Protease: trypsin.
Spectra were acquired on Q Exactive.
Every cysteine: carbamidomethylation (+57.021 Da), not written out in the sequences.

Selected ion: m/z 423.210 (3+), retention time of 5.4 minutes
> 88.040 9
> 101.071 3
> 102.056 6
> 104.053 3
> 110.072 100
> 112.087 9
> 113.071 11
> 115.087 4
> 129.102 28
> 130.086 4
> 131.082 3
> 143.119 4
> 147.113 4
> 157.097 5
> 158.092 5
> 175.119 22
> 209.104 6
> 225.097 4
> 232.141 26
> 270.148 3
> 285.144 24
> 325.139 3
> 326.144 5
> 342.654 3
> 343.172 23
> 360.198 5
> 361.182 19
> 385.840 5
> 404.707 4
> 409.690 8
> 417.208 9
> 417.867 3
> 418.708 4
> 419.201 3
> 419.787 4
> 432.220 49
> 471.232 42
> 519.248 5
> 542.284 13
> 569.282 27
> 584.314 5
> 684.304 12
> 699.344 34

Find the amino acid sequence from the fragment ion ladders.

The precursor appears at m/z 423.210 with charge 3+; its neutral mass is 1266.608 Da.

y ladder from the C-terminus, baseline water + proton = 19.018:
y1 175.119: +156.101 = R
y2 232.141: +57.022 = G
y3 361.182: +129.041 = E
y4 432.220: +71.038 = A
y5 569.282: +137.062 = H
y6 684.304: +115.022 = D
Whole peptide (MH+) minus the last y ion: 583.31 = an open gap

In the b series, reading runs from the N-terminus and begins at a proton (1.007):
b? 343.172: +342.165 = a gap that fits R + W (order open)
b? 471.232: +128.060 = Q
b? 584.314: +113.082 = L/I
b? 699.344: +115.030 = D

Reading, N- to C-terminus: [342.165 Da]QLDHAEGR (unresolved stretches are given as masses). Leu and Ile weigh the same, so both are written L.

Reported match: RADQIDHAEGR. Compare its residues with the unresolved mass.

342.165: RAD, 342.165 by calculation
Peptide mass: 1266.607 Da (calculated).

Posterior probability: 99%
Assignments: 175.119 = y(1); 232.141 = y(2); 361.182 = y(3); 432.220 = y(4); 569.282 = y(5); 285.144 = y(5)(2+); 684.304 = y(6); 342.654 = y(6)(2+); 343.172 = b(3); 471.232 = b(4); 584.314 = b(5); 699.344 = b(6); 418.708 = b(7)(2+); 158.092 = y(1)-17; 326.144 = b(3)-17; 417.208 = precursor-18(3+); 209.104 = internal HA; 88.040 = imm. D; 101.071 = imm. Q; 102.056 = imm. E; 110.072 = imm. H; 112.087 = imm. R-17